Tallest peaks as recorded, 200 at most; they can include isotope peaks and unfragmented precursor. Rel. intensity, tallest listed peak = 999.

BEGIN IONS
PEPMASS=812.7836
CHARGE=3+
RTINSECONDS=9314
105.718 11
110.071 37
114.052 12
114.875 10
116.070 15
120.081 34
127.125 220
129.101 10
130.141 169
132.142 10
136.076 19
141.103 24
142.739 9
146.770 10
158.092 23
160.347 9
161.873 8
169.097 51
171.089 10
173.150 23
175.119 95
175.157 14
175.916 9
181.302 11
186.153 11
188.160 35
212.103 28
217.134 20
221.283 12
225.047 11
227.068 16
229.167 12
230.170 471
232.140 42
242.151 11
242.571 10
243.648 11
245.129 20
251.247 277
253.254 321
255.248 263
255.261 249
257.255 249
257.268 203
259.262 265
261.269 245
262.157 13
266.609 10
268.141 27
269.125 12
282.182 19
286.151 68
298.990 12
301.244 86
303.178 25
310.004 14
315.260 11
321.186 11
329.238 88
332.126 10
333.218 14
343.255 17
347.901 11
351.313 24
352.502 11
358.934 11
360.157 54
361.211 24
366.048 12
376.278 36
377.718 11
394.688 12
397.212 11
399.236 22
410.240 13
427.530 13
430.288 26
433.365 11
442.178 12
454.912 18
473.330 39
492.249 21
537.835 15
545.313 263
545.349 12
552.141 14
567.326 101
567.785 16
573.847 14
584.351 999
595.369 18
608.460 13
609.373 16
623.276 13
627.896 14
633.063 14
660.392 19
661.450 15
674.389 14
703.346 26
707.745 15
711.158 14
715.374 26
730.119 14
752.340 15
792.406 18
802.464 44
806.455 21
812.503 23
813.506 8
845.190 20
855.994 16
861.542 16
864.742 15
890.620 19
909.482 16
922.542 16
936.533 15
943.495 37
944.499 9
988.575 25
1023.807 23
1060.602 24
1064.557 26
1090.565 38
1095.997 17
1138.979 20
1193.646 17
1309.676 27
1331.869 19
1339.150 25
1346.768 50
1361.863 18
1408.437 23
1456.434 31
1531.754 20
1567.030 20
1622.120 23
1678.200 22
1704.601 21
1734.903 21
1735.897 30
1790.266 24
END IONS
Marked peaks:
175.12 y1 +R
303.18 y2 +Q
584.35 y5 +PAI
943.50 y8 +PFD
1090.57 y9 +F
329.24 b1 +(tmt)-V
430.29 b2 +T
545.31 b3 +D
573.85 b6++ +PFK(tmt)
609.37 b7++ +A
1346.77 b8 +E
158.09 y1-NH3
286.15 y2-NH3
399.24 y3-NH3
567.33 y5-NH3
301.24 a1
282.18 int PAI
360.16 int DPF
410.24 int PAIQ
802.46 int PFK(tmt)AE
120.08 Imm-F
230.17 cleaved tag
127.13 tag reporter
130.14 tag reporter
944.50 y8 13C
Peptide: (tmt)-VTDPFK(tmt)AEFPFDPAIQR
Chance of being right: 99%
Formula: C109[13C]8H176N24[15N]2O30; Intensity explained: 43%; Backbone bonds with an ion: 10 of 16; Protein match: NADH dehydrogenase [ubiquinone] 1 beta subcomplex subunit 4 (MGAL_10B013006, A0A8B6D1E5); Species: Mytilus galloprovincialis; Neutral mass: 2435.329 Da; Stretches of unproven order: P4-K6, P10-D12, P13-I15

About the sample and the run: Material from Mytilus galloprovincialis was analysed. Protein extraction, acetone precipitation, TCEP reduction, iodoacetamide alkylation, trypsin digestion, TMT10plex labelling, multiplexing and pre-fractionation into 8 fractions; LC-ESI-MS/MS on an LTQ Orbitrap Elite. Sample conditions: material: oocytes; multiplexed conditions: seawater control, DMSO 1.5 M, ethylene glycol 1.5 M, each cryoprotectant with flash freezing or monitored slow freezing; fraction: 6. Digestion enzyme: trypsin. Which instrument? LTQ Orbitrap Elite.